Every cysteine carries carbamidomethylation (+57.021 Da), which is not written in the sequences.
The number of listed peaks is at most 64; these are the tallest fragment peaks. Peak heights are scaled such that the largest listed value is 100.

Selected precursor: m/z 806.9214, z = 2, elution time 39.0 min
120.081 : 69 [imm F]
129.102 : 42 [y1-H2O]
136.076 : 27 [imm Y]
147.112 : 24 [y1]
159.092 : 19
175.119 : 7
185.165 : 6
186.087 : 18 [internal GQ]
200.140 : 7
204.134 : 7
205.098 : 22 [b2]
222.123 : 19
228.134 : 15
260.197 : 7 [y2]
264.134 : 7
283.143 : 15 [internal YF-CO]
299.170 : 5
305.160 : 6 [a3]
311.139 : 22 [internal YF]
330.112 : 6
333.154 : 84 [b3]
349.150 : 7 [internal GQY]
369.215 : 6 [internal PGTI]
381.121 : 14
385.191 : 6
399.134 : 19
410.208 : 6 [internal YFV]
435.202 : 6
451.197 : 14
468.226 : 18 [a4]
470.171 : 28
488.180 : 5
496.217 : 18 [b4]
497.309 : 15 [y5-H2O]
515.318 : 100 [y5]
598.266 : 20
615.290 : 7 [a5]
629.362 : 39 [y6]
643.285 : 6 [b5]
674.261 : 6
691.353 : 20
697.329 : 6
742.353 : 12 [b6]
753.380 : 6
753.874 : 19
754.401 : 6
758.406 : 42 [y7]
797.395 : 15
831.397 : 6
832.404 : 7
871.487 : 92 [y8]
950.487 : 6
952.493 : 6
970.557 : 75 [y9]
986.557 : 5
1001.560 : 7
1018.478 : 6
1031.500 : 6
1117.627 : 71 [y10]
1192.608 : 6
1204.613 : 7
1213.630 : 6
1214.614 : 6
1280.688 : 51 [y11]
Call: FGQYFVLENPGTIK
ID confidence: very high, 99%
Modifications: none | Monoisotopic mass: 1611.8297 Da | Species: Homo sapiens | Precursor neutral mass: 1611.828 Da

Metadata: The sample was sourced from Homo sapiens. Experimental condition: run type: fraction series; strain: Hep3B; material: cells; health: hepatocellular carcinoma; method: Q Exactive, data-dependent LC-MS/MS; fraction: fraction 14. Fragmentation used: HCD.